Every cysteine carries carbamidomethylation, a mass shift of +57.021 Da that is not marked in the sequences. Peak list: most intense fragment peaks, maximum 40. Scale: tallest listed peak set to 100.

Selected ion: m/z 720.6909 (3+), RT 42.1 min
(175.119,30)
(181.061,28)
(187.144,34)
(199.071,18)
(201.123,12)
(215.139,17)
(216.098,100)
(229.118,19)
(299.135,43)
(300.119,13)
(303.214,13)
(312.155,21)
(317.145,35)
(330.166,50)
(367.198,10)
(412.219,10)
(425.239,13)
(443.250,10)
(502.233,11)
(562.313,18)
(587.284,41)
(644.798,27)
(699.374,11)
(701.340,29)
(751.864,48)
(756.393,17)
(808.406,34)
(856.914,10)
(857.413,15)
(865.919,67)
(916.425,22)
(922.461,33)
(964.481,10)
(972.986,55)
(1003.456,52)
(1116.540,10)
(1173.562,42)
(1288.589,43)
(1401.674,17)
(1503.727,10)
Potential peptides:
  SQTIDLTLDGLSCGHCVKR - 0.99
Modifications: only the fixed ones
Error: +2.1 ppm
Cleavages seen: 16 of 18
Protein: Copper-exporting P-type ATPase (copA, Q8XD24)
Protein positions: 2-20
Precursor neutral mass: 2159.051 Da
Order taken from the database: S1-Q2, C16-V17
Explained peaks: [(175.119, "y1 +R"), (303.214, "y2 +K"), (562.313, "y4 +CV"), (699.374, "y5 +H"), (756.393, "y6 +G"), (916.425, "y7 +C"), (1003.456, "y8 +S"), (502.233, "y8++"), (1116.540, "y9 +L"), (1173.562, "y10 +G"), (587.284, "y10++"), (1288.589, "y11 +D"), (644.798, "y11++"), (1401.674, "y12 +L"), (701.340, "y12++"), (751.864, "y13++ +T"), (808.406, "y14++ +L"), (865.919, "y15++ +D"), (922.461, "y16++ +I"), (972.986, "y17++ +T"), (216.098, "b2 +SQ"), (317.145, "b3 +T"), (856.914, "y15-H2O++"), (857.413, "y15-NH3++"), (964.481, "y17-NH3++"), (199.071, "b2-NH3"), (299.135, "b3-H2O"), (300.119, "b3-NH3"), (412.219, "b4-H2O"), (187.144, "int TI-CO"), (201.123, "int LS"), (215.139, "int TI"), (229.118, "int ID"), (312.155, "int TID-H2O"), (330.166, "int TID"), (443.250, "int TIDL")]

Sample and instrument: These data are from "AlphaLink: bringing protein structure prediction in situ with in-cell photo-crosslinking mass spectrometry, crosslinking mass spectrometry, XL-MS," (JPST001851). The sample is from Escherichia coli. Conditions of this sample: run type: fraction series; strain: K12; material: cells; treatment: photo-leucine labelling and in-cell UV crosslinking; dose: 0.75 mM photo-leucine; time: 22 h growth; medium: M9 minimal medium with 0.2% glucose; extract: membrane fraction, crosslinked peptides enriched by SCX and SEC; fraction: SCX20_SEC10. Protease: trypsin. Measurements were performed with Orbitrap Fusion Lumos as the instrument.